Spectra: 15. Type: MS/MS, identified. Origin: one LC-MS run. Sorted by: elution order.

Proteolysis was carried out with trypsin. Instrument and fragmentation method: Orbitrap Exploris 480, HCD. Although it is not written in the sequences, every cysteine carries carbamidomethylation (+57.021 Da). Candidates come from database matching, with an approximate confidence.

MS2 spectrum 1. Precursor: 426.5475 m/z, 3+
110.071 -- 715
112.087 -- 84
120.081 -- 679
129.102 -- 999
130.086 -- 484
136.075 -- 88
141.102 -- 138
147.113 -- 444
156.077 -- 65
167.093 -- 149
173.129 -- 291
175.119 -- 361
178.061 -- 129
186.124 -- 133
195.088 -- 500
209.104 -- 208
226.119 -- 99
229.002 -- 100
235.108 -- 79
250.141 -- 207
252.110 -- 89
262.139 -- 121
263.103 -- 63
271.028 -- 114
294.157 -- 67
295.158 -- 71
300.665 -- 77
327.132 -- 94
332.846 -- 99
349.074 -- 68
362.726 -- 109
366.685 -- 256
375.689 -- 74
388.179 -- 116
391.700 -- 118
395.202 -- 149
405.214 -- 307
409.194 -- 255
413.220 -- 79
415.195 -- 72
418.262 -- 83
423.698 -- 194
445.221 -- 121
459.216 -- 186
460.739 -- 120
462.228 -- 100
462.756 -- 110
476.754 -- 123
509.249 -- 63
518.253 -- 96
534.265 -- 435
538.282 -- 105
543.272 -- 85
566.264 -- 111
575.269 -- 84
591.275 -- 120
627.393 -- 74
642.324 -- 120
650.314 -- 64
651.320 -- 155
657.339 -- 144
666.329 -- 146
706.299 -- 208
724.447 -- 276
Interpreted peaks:
mz,ion
147.113,y1 +K
262.139,y2 +D
650.314,y6
250.141,b4++
388.179,b6++ +EM[+15.9949]
423.698,b7++ +A
459.216,b8++ +A
566.264,b10++ +VD
129.102,y1-H2O
130.086,y1-NH3
405.214,p-CH4SO+++
112.087,Imm-R-NH3
Proposed peptides:
  RRADEM[+15.9949]AAVDK (0.99)
Share of listed intensity explained: 28%; Stretches of unproven order: R1-D4

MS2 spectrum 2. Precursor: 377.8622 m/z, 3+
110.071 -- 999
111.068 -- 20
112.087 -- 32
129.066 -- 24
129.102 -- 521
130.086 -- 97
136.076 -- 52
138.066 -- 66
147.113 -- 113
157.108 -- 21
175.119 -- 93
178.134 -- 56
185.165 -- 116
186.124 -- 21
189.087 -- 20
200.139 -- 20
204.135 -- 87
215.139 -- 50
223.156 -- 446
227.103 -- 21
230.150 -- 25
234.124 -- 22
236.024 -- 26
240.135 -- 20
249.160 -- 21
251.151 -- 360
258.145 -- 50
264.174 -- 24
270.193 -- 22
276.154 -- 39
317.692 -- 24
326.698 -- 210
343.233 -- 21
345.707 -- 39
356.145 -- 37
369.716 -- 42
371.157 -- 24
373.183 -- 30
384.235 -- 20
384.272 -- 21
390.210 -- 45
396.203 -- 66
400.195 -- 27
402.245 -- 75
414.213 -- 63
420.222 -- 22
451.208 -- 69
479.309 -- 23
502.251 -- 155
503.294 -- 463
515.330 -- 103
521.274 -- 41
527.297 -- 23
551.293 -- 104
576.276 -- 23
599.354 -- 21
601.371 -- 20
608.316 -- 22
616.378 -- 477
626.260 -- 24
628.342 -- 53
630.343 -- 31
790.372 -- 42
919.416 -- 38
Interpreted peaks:
mz,ion
147.113,y1 +K
276.154,y2 +E
502.251,y4 +PE
630.343,y5 +K
790.372,y6 +C
919.416,y7 +E
129.102,y1-H2O
130.086,y1-NH3
258.145,y2-H2O
451.208,y7-H2O++
185.165,a2
Proposed peptides:
  VIECKPEEK (0.90)
Share of listed intensity explained: 21%; Stretches of unproven order: V1-I2, P6-E7

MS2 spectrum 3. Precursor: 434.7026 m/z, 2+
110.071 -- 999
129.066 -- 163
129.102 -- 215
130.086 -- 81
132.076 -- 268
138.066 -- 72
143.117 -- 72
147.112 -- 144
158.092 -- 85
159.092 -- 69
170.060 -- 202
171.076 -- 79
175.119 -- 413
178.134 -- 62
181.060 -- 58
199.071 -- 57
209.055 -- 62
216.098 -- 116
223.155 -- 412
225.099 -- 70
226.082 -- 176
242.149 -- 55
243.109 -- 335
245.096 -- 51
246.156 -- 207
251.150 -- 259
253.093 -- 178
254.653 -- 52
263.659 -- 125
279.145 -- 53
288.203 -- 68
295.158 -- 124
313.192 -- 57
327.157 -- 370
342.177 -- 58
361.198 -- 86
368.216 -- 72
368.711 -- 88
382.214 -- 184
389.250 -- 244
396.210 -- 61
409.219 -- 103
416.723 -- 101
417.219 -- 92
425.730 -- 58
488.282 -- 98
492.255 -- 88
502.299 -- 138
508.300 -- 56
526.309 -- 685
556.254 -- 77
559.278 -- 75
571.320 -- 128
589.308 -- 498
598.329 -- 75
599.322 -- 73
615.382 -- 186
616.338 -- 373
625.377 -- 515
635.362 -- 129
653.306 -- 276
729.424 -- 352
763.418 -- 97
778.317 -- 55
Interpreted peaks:
mz,ion
175.119,y1 +R
409.219,y3 +FS
556.254,y4 +M[+15.9949]
653.306,y5 +P
327.157,y5++
216.098,b2 +TN
158.092,y1-NH3
492.255,y4-CH4SO
589.308,y5-CH4SO
295.158,y5-CH4SO++
199.071,b2-NH3
Proposed peptides:
  TNPM[+15.9949]FSR (0.90)
Share of listed intensity explained: 20%; Stretches of unproven order: T1-N2, F5-S6

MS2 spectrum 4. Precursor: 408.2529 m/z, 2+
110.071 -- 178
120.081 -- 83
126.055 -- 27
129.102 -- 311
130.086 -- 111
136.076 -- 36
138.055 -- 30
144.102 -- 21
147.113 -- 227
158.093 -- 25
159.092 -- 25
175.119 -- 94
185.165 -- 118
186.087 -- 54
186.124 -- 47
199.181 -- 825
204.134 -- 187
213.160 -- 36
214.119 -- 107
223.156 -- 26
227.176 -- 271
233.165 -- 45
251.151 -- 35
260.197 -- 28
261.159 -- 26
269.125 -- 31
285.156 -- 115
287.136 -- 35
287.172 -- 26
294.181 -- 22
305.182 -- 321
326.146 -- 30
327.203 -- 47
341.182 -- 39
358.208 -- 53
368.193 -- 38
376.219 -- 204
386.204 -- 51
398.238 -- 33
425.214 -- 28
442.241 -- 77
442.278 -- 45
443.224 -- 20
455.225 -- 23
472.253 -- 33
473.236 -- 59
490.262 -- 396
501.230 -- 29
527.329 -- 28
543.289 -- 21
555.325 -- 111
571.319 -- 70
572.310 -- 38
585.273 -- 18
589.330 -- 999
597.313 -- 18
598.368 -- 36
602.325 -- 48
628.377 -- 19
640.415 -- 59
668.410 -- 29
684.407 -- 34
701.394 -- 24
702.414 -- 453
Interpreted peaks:
mz,ion
147.113,y1 +K
204.134,y2 +G
305.182,y3 +T
376.219,y4 +A
490.262,y5 +N
589.330,y6 +V
702.414,y7 +L
227.176,b2 +IL
129.102,y1-H2O
130.086,y1-NH3
186.124,y2-H2O
287.172,y3-H2O
358.208,y4-H2O
472.253,y5-H2O
473.236,y5-NH3
571.319,y6-H2O
572.310,y6-NH3
684.407,y7-H2O
199.181,a2
158.093,internal-NA-CO
185.165,internal-LV-CO
186.087,internal-NA
213.160,internal-LV
214.119,internal-VN
269.125,internal-NAT-H2O
285.156,internal-VNA
287.136,internal-NAT
327.203,internal-LVN
386.204,internal-VNAT
398.238,internal-LVNA
Proposed peptides:
  ILVNATGK (0.99)
Share of listed intensity explained: 79%; Stretches of unproven order: none

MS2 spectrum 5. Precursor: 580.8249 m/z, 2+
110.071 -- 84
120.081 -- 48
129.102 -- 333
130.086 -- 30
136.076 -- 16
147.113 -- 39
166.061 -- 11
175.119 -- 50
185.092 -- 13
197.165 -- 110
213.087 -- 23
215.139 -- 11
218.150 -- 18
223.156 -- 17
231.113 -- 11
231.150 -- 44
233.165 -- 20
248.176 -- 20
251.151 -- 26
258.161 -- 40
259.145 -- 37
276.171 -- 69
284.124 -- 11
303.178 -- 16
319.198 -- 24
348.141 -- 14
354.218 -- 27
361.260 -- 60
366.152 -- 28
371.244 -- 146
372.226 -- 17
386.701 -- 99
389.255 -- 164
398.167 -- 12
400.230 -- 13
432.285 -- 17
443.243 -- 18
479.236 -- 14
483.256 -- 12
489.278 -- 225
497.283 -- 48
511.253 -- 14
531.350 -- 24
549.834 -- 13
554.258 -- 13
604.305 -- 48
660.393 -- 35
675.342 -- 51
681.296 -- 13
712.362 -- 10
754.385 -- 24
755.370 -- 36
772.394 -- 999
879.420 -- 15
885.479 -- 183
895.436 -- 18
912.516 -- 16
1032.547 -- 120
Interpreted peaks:
mz,ion
175.119,y1 +R
489.278,y5
604.305,y6 +D
675.342,y7 +A
772.394,y8 +P
386.701,y8++
885.479,y9 +I
443.243,y9++
1032.547,y10 +F
276.171,b2 +KF
389.255,b3 +I
754.385,y8-H2O
755.370,y8-NH3
258.161,b2-H2O
259.145,b2-NH3
371.244,b3-H2O
372.226,b3-NH3
712.362,b7-NH3
248.176,a2
361.260,a3
284.124,internal-PAD
398.167,internal-PADGG
511.253,internal-PADGGI
120.081,Imm-F
Proposed peptides:
  KFIPADGGISR (0.99)
Share of listed intensity explained: 68%; Stretches of unproven order: G7-S10

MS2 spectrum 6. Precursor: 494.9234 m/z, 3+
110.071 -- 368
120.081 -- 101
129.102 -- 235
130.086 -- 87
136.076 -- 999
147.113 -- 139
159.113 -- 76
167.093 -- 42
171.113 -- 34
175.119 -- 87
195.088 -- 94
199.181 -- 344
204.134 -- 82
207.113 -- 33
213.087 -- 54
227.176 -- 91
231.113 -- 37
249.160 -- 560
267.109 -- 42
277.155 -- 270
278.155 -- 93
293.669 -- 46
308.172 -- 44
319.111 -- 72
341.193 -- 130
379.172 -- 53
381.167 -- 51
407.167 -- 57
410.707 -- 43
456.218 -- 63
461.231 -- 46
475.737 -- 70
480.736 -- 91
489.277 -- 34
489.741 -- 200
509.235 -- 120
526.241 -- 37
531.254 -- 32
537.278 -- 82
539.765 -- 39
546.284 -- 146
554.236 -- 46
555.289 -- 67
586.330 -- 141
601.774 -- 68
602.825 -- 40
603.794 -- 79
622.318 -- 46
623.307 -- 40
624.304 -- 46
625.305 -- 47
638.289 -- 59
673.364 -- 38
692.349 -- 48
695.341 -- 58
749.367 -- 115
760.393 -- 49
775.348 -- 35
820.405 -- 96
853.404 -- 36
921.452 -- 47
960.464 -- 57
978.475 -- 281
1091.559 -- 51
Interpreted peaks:
mz,ion
175.119,y1 +R
489.277,y4 +NSL
586.330,y5 +P
293.669,y5++
673.364,y6 +S
760.393,y7 +S
267.109,b2 +HE
509.235,b4 +IE
622.318,b5 +I
110.071,Imm-H
Proposed peptides:
  HEIEITSSPNSLR (0.90)
Share of listed intensity explained: 14%; Stretches of unproven order: H1-E2, I3-E4, N10-L12
Probable co-eluting peptide: YLIIGTAGHVDHGK, charge 3, m/z 494.27; its peaks: y1 147.113, y2 204.134, b2 277.155, y3 341.193, y4 456.218, y5 555.289, y6 692.349, y7 749.367, y8 820.405, y9 921.452, y10 978.475, y11 1091.559

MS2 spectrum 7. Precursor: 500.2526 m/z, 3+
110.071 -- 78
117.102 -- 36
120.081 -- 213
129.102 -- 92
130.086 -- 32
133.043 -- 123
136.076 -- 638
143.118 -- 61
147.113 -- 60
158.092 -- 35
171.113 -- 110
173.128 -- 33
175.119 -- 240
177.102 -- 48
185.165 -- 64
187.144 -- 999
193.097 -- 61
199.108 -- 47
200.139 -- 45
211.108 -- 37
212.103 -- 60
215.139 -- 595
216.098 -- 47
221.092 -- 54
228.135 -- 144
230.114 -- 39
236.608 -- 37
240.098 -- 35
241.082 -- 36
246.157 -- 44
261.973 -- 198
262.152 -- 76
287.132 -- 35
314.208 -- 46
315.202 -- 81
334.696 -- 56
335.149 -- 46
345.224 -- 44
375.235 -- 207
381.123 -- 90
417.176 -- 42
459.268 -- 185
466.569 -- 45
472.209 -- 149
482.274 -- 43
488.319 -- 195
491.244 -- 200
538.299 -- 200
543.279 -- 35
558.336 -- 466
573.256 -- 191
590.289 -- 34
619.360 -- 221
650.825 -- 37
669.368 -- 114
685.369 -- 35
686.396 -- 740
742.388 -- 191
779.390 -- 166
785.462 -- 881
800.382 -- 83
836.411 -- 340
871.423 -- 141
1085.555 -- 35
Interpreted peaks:
mz,ion
175.119,y1 +R
335.149,y2 +C
472.209,y3 +H
236.608,y3++
573.256,y4 +T
287.132,y4++
800.382,y6 +NL
871.423,y7 +A
1085.555,y9 +TL
543.279,y9++
650.825,y11++ +SQ
466.569,y12+++ +P
199.108,b2 +TP
158.092,y1-NH3
171.113,a2
110.071,Imm-H
133.043,Imm-C(cam)
Proposed peptides:
  TPSQTLANLTHCR (0.90)
Share of listed intensity explained: 15%; Stretches of unproven order: S3-Q4, T5-L6, N8-L9
Probable co-eluting peptide: YGCMITVR, charge 2, m/z 500.24; its peaks: b2 221.092, y3 375.235, b3 381.123, y4 488.319, y5 619.360, y6 779.390, y7 836.411

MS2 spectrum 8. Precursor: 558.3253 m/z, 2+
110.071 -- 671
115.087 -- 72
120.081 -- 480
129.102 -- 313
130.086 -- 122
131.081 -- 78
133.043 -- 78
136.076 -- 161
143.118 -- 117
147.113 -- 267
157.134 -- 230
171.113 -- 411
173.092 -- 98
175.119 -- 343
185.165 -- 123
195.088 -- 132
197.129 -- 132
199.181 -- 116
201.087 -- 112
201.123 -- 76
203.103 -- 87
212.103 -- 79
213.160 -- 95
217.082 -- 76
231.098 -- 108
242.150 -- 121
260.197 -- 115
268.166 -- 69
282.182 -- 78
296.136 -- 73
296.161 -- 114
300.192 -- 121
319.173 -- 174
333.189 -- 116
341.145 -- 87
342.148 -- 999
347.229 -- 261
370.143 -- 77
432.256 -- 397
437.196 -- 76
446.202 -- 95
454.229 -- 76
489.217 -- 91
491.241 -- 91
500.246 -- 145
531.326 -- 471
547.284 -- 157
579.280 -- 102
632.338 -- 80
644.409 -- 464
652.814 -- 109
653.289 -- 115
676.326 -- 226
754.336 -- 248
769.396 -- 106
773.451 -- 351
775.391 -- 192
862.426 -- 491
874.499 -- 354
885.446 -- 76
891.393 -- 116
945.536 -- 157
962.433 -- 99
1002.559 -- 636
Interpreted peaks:
mz,ion
175.119,y1 +R
319.173,y3 +GS
432.256,y4 +I
531.326,y5 +V
644.409,y6 +I
773.451,y7 +E
874.499,y8 +T
945.536,y9 +A
1002.559,y10 +G
171.113,b2 +IG
242.150,b3 +A
454.229,b5-H2O
143.118,a2
Proposed peptides:
  IGATEIVIGSR (0.99)
Share of listed intensity explained: 33%; Stretches of unproven order: G9-S10

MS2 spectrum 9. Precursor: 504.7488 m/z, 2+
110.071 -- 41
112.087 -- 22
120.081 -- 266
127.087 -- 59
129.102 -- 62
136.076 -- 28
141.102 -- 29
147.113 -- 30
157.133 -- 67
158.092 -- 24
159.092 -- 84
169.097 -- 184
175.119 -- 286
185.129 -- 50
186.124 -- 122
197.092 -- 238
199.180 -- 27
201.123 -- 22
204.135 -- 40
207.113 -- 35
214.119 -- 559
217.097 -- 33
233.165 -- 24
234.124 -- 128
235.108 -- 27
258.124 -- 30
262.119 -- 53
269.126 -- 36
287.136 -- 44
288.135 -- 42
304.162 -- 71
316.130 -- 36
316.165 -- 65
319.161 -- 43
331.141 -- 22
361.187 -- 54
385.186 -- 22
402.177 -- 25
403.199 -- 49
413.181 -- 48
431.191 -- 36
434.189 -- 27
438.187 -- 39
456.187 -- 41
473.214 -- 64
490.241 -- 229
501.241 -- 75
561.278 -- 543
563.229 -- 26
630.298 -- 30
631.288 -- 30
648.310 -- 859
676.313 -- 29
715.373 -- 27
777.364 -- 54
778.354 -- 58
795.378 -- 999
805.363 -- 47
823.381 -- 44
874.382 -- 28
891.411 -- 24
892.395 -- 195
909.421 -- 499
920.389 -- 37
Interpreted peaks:
mz,ion
175.119,y1 +R
304.162,y2 +E
490.241,y3 +W
561.278,y4 +A
648.310,y5 +S
795.378,y6 +F
909.421,y7 +N
214.119,b2 +VN
361.187,b3 +F
158.092,y1-NH3
287.136,y2-NH3
473.214,y3-NH3
630.298,y5-H2O
631.288,y5-NH3
777.364,y6-H2O
778.354,y6-NH3
891.411,y7-H2O
892.395,y7-NH3
197.092,b2-NH3
431.191,b4-NH3
501.241,b5-H2O
186.124,a2
207.113,internal-FS-CO
217.097,internal-FS-H2O
234.124,internal-NF-CO
235.108,internal-FS
258.124,internal-AW
262.119,internal-NF
288.135,internal-WE-CO
316.130,internal-WE
112.087,Imm-R-NH3
120.081,Imm-F
159.092,Imm-W
Proposed peptides:
  VNFSAWER (0.99)
Share of listed intensity explained: 82%; Stretches of unproven order: none

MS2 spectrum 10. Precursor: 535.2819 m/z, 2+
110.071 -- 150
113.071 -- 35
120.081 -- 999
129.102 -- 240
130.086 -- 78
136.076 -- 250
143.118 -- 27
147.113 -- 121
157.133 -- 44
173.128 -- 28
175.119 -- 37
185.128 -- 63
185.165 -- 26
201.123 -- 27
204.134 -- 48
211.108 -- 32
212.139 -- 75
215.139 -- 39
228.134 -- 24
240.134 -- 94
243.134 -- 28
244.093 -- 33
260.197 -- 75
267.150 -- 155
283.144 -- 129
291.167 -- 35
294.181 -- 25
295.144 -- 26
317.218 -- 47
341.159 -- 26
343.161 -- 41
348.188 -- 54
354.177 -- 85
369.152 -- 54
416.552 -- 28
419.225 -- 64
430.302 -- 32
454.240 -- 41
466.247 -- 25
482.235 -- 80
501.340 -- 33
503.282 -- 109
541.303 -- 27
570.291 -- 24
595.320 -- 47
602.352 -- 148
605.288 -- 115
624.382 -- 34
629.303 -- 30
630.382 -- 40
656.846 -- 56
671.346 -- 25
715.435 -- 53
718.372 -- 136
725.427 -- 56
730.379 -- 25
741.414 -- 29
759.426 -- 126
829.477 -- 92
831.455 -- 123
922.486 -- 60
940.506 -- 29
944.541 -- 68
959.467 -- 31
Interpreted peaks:
mz,ion
147.113,y1 +K
260.197,y2 +L
317.218,y3 +G
430.302,y4 +L
501.340,y5 +A
630.382,y6 +E
759.426,y7 +E
922.486,y8 +Y
129.102,y1-H2O
130.086,y1-NH3
741.414,y7-H2O
283.144,a2
157.133,internal-AL-CO
185.128,internal-AL
120.081,Imm-F
136.076,Imm-Y
Proposed peptides:
  FYEEALGLK (0.99)
Share of listed intensity explained: 47%; Stretches of unproven order: none

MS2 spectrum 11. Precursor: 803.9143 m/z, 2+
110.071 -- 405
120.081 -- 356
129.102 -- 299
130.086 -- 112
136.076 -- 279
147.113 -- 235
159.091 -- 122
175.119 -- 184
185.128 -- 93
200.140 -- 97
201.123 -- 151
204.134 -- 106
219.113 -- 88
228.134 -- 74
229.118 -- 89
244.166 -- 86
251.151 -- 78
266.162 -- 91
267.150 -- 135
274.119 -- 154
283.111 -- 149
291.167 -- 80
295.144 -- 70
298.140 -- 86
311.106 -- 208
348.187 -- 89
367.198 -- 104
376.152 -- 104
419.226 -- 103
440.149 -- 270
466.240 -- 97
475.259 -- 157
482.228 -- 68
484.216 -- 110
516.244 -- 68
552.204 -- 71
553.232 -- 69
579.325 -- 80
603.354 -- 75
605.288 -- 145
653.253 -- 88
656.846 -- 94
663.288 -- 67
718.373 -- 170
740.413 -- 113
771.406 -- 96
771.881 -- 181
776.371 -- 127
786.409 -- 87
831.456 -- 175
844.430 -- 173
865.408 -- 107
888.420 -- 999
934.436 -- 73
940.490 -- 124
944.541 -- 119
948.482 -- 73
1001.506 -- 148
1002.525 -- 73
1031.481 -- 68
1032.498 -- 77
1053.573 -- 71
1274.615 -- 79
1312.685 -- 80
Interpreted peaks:
mz,ion
147.113,y1 +K
204.134,y2 +G
291.167,y3 +S
348.187,y4 +G
419.226,y5 +A
605.288,y7 +GE
718.373,y8 +L
831.456,y9 +I
944.541,y10 +L
1312.685,y14
656.846,y14++
295.144,b2 +FF
663.288,b6
776.371,b7 +L
129.102,y1-H2O
130.086,y1-NH3
267.150,a2
110.071,Imm-H
120.081,Imm-F
Proposed peptides:
  FFSGSHLILGEAGSGK (0.99)
Share of listed intensity explained: 33%; Stretches of unproven order: S3-H6, G10-E11

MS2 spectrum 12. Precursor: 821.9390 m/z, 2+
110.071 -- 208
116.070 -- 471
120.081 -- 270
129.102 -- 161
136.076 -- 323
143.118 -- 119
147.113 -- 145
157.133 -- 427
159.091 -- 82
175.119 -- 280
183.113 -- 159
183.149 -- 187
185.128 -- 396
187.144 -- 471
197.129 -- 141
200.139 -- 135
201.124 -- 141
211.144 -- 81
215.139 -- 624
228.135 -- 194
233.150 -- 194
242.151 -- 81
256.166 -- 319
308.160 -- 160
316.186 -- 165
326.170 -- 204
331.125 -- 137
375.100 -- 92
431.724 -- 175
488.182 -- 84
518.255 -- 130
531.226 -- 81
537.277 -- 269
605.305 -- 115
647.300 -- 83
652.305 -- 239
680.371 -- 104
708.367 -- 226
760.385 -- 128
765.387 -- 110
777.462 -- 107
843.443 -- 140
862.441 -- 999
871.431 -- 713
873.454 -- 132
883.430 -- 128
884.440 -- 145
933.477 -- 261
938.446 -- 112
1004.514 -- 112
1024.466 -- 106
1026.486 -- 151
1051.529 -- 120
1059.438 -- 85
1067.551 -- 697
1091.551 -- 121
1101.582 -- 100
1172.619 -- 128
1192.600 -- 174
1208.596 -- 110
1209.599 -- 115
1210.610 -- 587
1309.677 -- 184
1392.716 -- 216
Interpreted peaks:
mz,ion
147.113,y1 +K
518.255,y6
647.300,y7 +E
760.385,y8 +L
1101.582,y11 +DLI
1172.619,y12 +A
129.102,y1-H2O
Proposed peptides:
  ATQGLADLILEGGEAGK (0.90)
Share of listed intensity explained: 6%; Stretches of unproven order: A1-L5, D7-I9, G12-G16

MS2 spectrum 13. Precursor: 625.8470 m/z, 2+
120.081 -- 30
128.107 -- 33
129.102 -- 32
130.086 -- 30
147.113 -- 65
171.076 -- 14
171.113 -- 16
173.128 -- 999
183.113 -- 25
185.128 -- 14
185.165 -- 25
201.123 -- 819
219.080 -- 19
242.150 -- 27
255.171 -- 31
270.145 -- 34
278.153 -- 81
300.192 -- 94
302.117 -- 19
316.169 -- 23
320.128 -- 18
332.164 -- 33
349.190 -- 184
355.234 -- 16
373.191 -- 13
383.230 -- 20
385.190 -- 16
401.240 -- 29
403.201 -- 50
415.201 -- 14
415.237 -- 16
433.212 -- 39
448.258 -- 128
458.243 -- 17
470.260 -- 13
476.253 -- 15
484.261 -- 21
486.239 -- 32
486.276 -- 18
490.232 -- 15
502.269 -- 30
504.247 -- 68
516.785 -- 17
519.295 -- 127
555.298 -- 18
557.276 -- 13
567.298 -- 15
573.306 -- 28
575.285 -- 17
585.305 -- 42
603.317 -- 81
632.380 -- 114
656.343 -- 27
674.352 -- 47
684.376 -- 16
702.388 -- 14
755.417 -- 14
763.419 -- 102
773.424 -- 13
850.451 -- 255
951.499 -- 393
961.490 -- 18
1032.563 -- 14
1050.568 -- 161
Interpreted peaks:
mz,ion
147.113,y1 +K
278.153,y2 +M
349.190,y3 +A
448.258,y4 +V
519.295,y5 +A
632.380,y6 +L
763.419,y7 +M
850.451,y8 +S
951.499,y9 +T
476.253,y9++
1050.568,y10 +V
201.123,b2 +SL
300.192,b3 +V
401.240,b4 +T
129.102,y1-H2O
130.086,y1-NH3
332.164,y3-NH3
502.269,y5-NH3
1032.563,y10-H2O
516.785,y10-H2O++
183.113,b2-H2O
383.230,b4-H2O
470.260,b5-H2O
173.128,a2
171.113,internal-AV
185.128,internal-LA
219.080,internal-SM
242.150,internal-AVA
302.117,internal-TSM-H2O
316.169,internal-MLA
320.128,internal-TSM
355.234,internal-LAVA
373.191,internal-AVAM
403.201,internal-SMLA
415.237,internal-MLAV
433.212,internal-TSML
Proposed peptides:
  SLVTSMLAVAMK (0.99)
Share of listed intensity explained: 85%; Stretches of unproven order: S1-L2

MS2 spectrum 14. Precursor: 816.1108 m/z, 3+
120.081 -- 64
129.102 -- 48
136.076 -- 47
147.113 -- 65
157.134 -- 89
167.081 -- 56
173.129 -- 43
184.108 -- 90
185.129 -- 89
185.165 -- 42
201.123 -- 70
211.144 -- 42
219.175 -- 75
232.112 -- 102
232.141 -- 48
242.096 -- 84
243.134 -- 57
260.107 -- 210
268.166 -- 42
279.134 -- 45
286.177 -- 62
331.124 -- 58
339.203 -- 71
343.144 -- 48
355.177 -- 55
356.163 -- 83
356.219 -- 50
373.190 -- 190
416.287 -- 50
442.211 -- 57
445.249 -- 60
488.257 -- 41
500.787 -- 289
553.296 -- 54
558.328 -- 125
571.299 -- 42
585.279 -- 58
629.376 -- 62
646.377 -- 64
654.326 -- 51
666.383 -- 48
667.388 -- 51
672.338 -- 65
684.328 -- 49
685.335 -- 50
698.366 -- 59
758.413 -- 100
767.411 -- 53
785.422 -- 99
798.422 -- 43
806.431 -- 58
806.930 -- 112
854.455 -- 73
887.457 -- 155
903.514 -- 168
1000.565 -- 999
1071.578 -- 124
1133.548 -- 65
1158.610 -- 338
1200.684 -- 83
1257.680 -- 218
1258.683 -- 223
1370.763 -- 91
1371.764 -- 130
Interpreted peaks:
mz,ion
147.113,y1 +K
416.287,y4 +LGV
646.377,y6 +TE
903.514,y9 +SGL
1000.565,y10 +P
500.787,y10++
1200.684,y12 +SI
185.129,b2 +AL
286.177,b3 +T
488.257,b5 +AM
1133.548,b11
129.102,y1-H2O
268.166,b3-H2O
339.203,b4-H2O
672.338,b7-H2O
785.422,b8-H2O
157.134,a2
331.124,internal-SQD
Proposed peptides:
  ALTAMTTLSQDISIPSGLTELGVK (0.90)
Share of listed intensity explained: 38%; Stretches of unproven order: A1-L2, A4-M5, T6-D11, S13-I14, S16-L18, T19-E20, L21-V23

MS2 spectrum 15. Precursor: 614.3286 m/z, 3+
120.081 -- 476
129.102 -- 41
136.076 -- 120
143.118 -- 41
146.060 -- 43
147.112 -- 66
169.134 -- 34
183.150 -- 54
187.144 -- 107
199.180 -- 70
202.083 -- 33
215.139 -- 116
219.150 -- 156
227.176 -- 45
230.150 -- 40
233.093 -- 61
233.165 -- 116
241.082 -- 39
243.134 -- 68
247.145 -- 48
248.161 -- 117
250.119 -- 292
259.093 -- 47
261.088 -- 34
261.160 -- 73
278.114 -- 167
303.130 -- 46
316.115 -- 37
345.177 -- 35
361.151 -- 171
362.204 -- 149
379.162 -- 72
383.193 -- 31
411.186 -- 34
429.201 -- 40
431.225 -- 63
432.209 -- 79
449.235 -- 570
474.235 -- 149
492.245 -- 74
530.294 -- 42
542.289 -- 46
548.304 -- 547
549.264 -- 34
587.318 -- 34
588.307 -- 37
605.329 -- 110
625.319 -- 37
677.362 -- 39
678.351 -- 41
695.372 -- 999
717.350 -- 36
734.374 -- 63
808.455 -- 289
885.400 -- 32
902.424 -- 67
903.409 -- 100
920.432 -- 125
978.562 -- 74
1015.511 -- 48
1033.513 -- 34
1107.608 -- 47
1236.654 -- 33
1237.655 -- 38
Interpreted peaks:
mz,ion
147.112,y1 +K
248.161,y2 +T
362.204,y3 +N
449.235,y4 +S
548.304,y5 +V
695.372,y6 +F
808.455,y7 +I
978.562,y9 +GL
1107.608,y10 +E
1236.654,y11 +E
278.114,b2 +NY
379.162,b3 +T
492.245,b4 +L
605.329,b5 +L
734.374,b6 +E
920.432,b8 +EG
1033.513,b9 +L
129.102,y1-H2O
230.150,y2-H2O
345.177,y3-NH3
431.225,y4-H2O
432.209,y4-NH3
530.294,y5-H2O
677.362,y6-H2O
678.351,y6-NH3
261.088,b2-NH3
361.151,b3-H2O
474.235,b4-H2O
587.318,b5-H2O
588.307,b5-NH3
717.350,b6-NH3
902.424,b8-H2O
903.409,b8-NH3
1015.511,b9-H2O
250.119,a2
187.144,internal-TL-CO
199.180,internal-LL-CO
202.083,internal-SN
215.139,internal-TL
219.150,internal-FV-CO
227.176,internal-LL
233.165,internal-IF-CO
241.082,internal-EE-H2O
243.134,internal-LE
247.145,internal-FV
259.093,internal-EE
261.160,internal-IF
303.130,internal-SNT
316.115,internal-EEG
429.201,internal-LEEG
120.081,Imm-F
136.076,Imm-Y
1237.655,y11 isotope
Proposed peptides:
  NYTLLEEGLIFVSNTK (0.99)
Share of listed intensity explained: 94%; Stretches of unproven order: N1-Y2